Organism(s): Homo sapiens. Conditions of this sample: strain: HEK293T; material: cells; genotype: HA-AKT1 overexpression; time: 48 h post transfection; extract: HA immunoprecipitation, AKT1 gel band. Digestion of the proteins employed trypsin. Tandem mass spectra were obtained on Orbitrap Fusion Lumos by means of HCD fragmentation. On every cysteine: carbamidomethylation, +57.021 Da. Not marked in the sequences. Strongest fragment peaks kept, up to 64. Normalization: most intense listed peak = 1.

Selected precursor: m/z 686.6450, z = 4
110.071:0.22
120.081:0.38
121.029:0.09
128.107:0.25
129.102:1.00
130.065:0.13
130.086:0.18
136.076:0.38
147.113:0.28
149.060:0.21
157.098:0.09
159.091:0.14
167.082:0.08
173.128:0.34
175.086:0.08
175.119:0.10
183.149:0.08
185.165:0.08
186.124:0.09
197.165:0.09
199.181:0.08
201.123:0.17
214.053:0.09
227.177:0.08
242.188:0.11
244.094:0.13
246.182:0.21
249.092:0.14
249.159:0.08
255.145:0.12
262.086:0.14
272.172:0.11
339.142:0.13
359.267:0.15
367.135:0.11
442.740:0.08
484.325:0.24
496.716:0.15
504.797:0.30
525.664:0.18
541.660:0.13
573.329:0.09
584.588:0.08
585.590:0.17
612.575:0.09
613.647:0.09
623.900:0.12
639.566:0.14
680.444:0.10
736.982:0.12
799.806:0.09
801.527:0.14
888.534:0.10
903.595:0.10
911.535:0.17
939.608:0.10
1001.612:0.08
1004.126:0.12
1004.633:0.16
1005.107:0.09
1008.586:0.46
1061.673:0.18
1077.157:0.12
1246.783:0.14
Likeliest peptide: VTM[Oxidation]NEFEYLKLLGKGTFGKVILVK [fairly confident, 90%]
Mass error: +4.2 ppm
Matched intensity: 39%
Bonds covered: 10 of 23
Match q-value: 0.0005
Neutral mass: 2742.551 Da
Residues the ladder does not order: V1-T2, M3-E5, F6-K10, G13-K14, G15-T16, F17-I21
Fragment assignments:
110.071:0.22 ?
120.081:0.38 immonium F
121.029:0.09 ?
128.107:0.25 ?
129.102:1.00 y1-H2O
130.065:0.13 ?
130.086:0.18 y1-NH3
136.076:0.38 immonium Y
147.113:0.28 y1
149.060:0.21 ?
157.098:0.09 ?
159.091:0.14 ?
167.082:0.08 ?
173.128:0.34 a2
175.086:0.08 ?
175.119:0.10 ?
183.149:0.08 ?
185.165:0.08 ?
186.124:0.09 ?
197.165:0.09 ?
199.181:0.08 ?
201.123:0.17 b2
214.053:0.09 ?
227.177:0.08 ?
242.188:0.11 ?
244.094:0.13 ?
246.182:0.21 y2
249.092:0.14 ?
249.159:0.08 ?
255.145:0.12 ?
262.086:0.14 ?
272.172:0.11 ?
339.142:0.13 ?
359.267:0.15 y3
367.135:0.11 ?
442.740:0.08 ?
484.325:0.24 ?
496.716:0.15 ?
504.797:0.30 ?
525.664:0.18 ?
541.660:0.13 ?
573.329:0.09 ?
584.588:0.08 ?
585.590:0.17 ?
612.575:0.09 ?
613.647:0.09 ?
623.900:0.12 y12++
639.566:0.14 ?
680.444:0.10 y13++
736.982:0.12 y14++
799.806:0.09 ?
801.527:0.14 ?
888.534:0.10 ?
903.595:0.10 y8
911.535:0.17 ?
939.608:0.10 ?
1001.612:0.08 ?
1004.126:0.12 ?
1004.633:0.16 ?
1005.107:0.09 ?
1008.586:0.46 ?
1061.673:0.18 y10
1077.157:0.12 y19++
1246.783:0.14 y12